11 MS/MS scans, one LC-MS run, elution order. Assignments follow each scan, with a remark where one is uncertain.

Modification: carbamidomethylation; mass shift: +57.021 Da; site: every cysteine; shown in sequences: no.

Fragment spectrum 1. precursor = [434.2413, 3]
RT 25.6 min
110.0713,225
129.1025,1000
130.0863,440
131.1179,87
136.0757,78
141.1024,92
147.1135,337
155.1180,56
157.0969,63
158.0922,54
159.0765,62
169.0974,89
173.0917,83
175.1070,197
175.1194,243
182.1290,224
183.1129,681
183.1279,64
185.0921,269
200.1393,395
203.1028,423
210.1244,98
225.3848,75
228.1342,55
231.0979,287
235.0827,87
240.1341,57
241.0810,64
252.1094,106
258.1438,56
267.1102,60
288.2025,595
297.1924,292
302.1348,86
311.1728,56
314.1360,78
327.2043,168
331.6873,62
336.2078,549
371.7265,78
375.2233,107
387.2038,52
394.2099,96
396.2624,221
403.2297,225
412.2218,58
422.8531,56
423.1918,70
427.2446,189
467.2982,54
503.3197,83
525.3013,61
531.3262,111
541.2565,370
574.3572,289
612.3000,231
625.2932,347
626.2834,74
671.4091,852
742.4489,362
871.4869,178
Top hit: KWSLRASPAER - low, 40% / NIERGEARISR - very low, 10%
The fragments do not clearly separate these candidates.
Assigned peaks (best match): b5 at 671.4091, b5²⁺ at 336.2078, b6 at 742.4489, y1 at 175.1194, b5-H2O²⁺ at 327.2043, b6²⁺ at 371.7265, y1-NH3 at 158.0922

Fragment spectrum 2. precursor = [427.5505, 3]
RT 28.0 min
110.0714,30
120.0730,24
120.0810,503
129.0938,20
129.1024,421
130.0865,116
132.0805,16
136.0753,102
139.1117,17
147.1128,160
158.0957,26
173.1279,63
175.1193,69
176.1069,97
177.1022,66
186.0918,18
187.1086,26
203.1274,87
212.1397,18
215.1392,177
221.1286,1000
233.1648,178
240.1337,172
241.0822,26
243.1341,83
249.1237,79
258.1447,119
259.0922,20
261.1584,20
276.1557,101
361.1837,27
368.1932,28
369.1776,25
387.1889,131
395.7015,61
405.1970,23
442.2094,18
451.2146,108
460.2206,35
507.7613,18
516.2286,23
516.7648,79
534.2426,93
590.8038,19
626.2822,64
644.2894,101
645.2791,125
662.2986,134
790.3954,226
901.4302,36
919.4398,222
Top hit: TFIEKQEEEK - high, 99%
Formula: C56H89N13O21 | Explained intensity: 81% | Bonds covered: 8 of 9 | Order not fixed by the main ion series: T1-F2
Assigned peaks: a2 at 221.1286, immonium F at 120.0810, y1-H2O at 129.1024, y6 at 790.3954, y7 at 919.4398, internal-FI-CO at 233.1648, internal-IE-CO at 215.1392, y1 at 147.1128, y5 at 662.2986, y3-H2O at 387.1889, y5-NH3 at 645.2791, y2-H2O at 258.1447, y1-NH3 at 130.0865, y7-H2O²⁺ at 451.2146, y2 at 276.1557, y5-H2O at 644.2894, y4 at 534.2426, internal-IE at 243.1341, y8²⁺ at 516.7648, b2 at 249.1237, y6²⁺ at 395.7015, y7-H2O at 901.4302, y7²⁺ at 460.2206, internal-EE-H2O at 241.0822, y4-H2O at 516.2286, y3 at 405.1970, internal-EE at 259.0922, internal-FI at 261.1584, y8-H2O²⁺ at 507.7613

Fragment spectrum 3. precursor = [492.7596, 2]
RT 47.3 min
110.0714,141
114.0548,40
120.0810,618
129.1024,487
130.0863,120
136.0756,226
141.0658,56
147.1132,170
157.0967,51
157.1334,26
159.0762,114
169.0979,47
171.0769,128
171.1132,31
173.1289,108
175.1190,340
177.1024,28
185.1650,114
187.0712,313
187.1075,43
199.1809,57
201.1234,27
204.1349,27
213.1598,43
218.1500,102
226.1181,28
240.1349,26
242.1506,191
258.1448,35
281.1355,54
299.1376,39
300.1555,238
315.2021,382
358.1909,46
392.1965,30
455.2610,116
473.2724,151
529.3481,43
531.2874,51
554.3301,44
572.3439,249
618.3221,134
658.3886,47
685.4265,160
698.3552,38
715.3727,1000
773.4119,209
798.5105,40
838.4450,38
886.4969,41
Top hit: (+42.01)-AGVPSNLER - high, 99%
Formula: C41H69N13O15 | Explained intensity: 29% | Bonds covered: 6 of 8 | Order not fixed by the main ion series: N6-E8
Assigned peaks: y6 at 715.3727, y1 at 175.1190, a3 at 242.1506, y5 at 618.3221, b2 at 171.0769, y4 at 531.2874, y6²⁺ at 358.1909, b1 at 114.0548, internal-PSN at 299.1376, y6-NH3 at 698.3552
Apparently also in the isolation window: GELLVGTPAK [z=2] - y1 at 147.1132, b2 at 187.0712, y2 at 218.1500, b3 at 300.1555, y3 at 315.2021, y5 at 473.2724, y6 at 572.3439, y7 at 685.4265, y8 at 798.5105

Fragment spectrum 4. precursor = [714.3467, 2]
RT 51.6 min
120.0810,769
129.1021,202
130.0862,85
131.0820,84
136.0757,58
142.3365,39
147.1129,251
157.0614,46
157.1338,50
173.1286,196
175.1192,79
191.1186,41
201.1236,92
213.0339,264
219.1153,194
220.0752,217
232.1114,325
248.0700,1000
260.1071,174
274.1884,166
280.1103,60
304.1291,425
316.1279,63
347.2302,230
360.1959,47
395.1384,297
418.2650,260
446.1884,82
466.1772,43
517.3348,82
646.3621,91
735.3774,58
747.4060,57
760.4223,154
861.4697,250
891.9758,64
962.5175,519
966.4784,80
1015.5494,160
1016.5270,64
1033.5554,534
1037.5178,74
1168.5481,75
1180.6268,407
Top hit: SCFATTNEVASIK - high, 99%
Formula: C60H98N16O22S | Explained intensity: 72% | Bonds covered: 9 of 12 | Order not fixed by the main ion series: S1-C2, N7-E8, S11-I12
Assigned peaks: b2 at 248.0700, immonium F at 120.0810, y10 at 1033.5554, y9 at 962.5175, y11 at 1180.6268, b3 at 395.1384, y4 at 418.2650, y1 at 147.1129, y8 at 861.4697, y3 at 347.2302, a2 at 220.0752, y1-H2O at 129.1021, internal-SI-CO at 173.1286, internal-FA at 219.1153, y10-H2O at 1015.5494, y7 at 760.4223, internal-SI at 201.1236, y1-NH3 at 130.0862, y5 at 517.3348, internal-TTNE at 446.1884, y10-NH3 at 1016.5270, b4 at 466.1772, internal-FA-CO at 191.1186

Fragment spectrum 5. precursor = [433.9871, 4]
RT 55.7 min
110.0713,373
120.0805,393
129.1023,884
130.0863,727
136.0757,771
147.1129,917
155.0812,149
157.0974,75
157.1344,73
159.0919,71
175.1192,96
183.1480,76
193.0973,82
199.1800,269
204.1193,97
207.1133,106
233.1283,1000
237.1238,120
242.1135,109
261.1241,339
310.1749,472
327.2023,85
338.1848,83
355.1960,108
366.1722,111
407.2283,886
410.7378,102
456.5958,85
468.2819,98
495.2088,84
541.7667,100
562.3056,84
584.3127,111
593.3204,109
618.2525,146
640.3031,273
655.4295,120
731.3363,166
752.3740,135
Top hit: TTYHDIKPGSIIPYK - fairly high, 90%
Formula: C81H125N19O23 | Explained intensity: 75% | Bonds covered: 6 of 14 | Order not fixed by the main ion series: T1-Y3, H4-D5, K7-I12
Assigned peaks: internal-PY-CO at 233.1283, y1 at 147.1129, y3 at 407.2283, y1-H2O at 129.1023, immonium Y at 136.0757, y1-NH3 at 130.0863, y2 at 310.1749, immonium H at 110.0713, internal-PY at 261.1241, b6 at 731.3363, internal-PG at 155.0812, b5 at 618.2525, b3 at 366.1722, internal-PGS at 242.1135, internal-PGSI at 355.1960, b10-H2O²⁺ at 541.7667, internal-PGSII at 468.2819, y3²⁺ at 204.1193, y12³⁺ at 456.5958

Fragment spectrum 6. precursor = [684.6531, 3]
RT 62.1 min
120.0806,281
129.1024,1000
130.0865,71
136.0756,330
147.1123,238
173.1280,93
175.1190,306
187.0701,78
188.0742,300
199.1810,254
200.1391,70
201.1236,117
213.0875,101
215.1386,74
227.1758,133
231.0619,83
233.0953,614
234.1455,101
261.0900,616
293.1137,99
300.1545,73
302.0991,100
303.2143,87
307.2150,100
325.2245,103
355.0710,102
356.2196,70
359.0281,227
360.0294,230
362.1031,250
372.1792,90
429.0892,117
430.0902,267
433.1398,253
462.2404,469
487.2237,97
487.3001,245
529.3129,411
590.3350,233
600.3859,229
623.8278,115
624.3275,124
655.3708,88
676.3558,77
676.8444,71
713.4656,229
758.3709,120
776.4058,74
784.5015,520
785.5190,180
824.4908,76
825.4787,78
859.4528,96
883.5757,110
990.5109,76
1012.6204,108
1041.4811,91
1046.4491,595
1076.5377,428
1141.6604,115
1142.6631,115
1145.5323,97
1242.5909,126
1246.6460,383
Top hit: MEMDDAIGLSGENVKPMSK - fairly high, 90%
Formula: C84H142N22O31S3 | Explained intensity: 40% | Bonds covered: 7 of 18 | Order not fixed by the main ion series: M1-E2, M3-I7, G8-L9, S10-V14, P16-M17
Assigned peaks: y1-H2O at 129.1024, b2 at 261.0900, a2 at 233.0953, y4 at 462.2404, y10 at 1076.5377, y12 at 1246.6460, internal-MDDA at 433.1398, internal-MDD at 362.1031, y1 at 147.1123, y5 at 590.3350, y12²⁺ isotope at 624.3275, y12²⁺ at 623.8278, internal-VKP at 325.2245, y2 at 234.1455, internal-DDA at 302.0991, internal-DAI at 300.1545, y1-NH3 at 130.0865
Apparently also in the isolation window: ILEEVAIIPSKR [z=2] - y1 at 175.1190, b2 at 227.1758, y2 at 303.2143, b3 at 356.2196, y4 at 487.3001, y5 at 600.3859, b6 at 655.3708, y6 at 713.4656, y7 at 784.5015, y8 at 883.5757, y9 at 1012.6204, y10 at 1141.6604

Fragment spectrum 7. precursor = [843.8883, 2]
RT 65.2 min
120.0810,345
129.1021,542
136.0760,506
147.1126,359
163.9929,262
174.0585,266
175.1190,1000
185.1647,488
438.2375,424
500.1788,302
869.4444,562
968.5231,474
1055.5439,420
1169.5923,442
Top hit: (+42.01)-MQSENSVEDSLHIR - fairly high, 90%
Formula: C68H111N21O27S | Explained intensity: 54% | Bonds covered: 6 of 13 | Order not fixed by the main ion series: Q2-E4, E8-I13
Assigned peaks: y1 at 175.1190, y7 at 869.4444, y8 at 968.5231, y10 at 1169.5923, y9 at 1055.5439, b4-H2O at 500.1788, b1 at 174.0585

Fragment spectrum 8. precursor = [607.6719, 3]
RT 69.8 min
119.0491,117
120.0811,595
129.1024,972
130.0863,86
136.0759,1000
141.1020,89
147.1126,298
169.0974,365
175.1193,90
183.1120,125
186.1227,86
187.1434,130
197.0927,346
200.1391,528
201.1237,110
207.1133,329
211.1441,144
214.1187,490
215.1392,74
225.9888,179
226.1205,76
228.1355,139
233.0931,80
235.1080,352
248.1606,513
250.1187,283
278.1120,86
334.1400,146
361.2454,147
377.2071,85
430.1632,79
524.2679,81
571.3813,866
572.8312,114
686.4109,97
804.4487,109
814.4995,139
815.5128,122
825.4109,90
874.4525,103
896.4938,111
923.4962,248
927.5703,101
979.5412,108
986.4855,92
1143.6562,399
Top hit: VNYSTISEIKDPLITK - high, 99%
Formula: C82H137N19O27 | Explained intensity: 60% | Bonds covered: 8 of 15 | Order not fixed by the main ion series: V1-N2, Y3-I6, S7-I9, P12-L13
Assigned peaks: immonium Y at 136.0759, y1-H2O at 129.1024, y5 at 571.3813, y2 at 248.1606, b2 at 214.1187, y10 at 1143.6562, b2-NH3 at 197.0927, y1 at 147.1126, internal-NY-CO at 250.1187, y3 at 361.2454, internal-PL at 211.1441, y7 at 814.4995, internal-TI-CO at 187.1434, internal-IS-H2O at 183.1120, internal-IS at 201.1237, y14²⁺ at 804.4487, y6 at 686.4109, y1-NH3 at 130.0863, internal-NY at 278.1120, a2 at 186.1227, internal-TI at 215.1392

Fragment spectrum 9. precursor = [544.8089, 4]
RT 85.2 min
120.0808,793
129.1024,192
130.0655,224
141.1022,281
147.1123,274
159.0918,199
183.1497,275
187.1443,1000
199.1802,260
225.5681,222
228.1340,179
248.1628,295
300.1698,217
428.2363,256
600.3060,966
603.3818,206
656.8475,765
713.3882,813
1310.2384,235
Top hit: LWALGPILLTQDHDKVQTK - fairly high, 90%
Formula: C100H162N26O28 | Explained intensity: 57% | Bonds covered: 8 of 18 | Order not fixed by the main ion series: L1-W2, A3-I7, T10-D12, H13-D14, K15-Q17
Assigned peaks: y10²⁺ at 600.3060, y12²⁺ at 713.3882, y11²⁺ at 656.8475, y2 at 248.1628, y1 at 147.1123, y7²⁺ at 428.2363, b2 at 300.1698, y5 at 603.3818, immonium W at 159.0918, y1-H2O at 129.1024, internal-VQ at 228.1340

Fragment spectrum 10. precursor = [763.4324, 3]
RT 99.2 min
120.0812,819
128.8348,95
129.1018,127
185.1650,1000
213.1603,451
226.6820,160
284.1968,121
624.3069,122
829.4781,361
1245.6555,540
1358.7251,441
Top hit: VIASYLLAVLGGNTSPSAADLKK - low, 60%
Assigned peaks: a2 at 185.1650, y13 at 1245.6555, b2 at 213.1603, y14 at 1358.7251, y8 at 829.4781, y1-H2O at 129.1018, b3 at 284.1968

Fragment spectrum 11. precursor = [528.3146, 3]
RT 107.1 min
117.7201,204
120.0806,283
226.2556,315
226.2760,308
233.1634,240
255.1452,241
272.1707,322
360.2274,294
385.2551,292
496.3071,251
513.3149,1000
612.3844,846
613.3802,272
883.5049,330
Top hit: LFVNILGDVVQIPR - fairly high, 90%
Formula: C74H123N19O19 | Explained intensity: 74% | Bonds covered: 6 of 13 | Order not fixed by the main ion series: L1-V3, N4-L6, G7-V9, P13-R14
Assigned peaks: y4 at 513.3149, y5 at 612.3844, y8 at 883.5049, y2 at 272.1707, b3 at 360.2274, y3 at 385.2551, immonium F at 120.0806, y2-NH3 at 255.1452, a2 at 233.1634

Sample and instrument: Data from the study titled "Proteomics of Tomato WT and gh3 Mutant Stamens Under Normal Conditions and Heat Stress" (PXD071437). Organism(s): Solanum lycopersicum. Experimental condition: strain: Micro-Tom; material: stamens from 10 mm floral buds. Proteolysis: trypsin. The measurements were made on Q Exactive.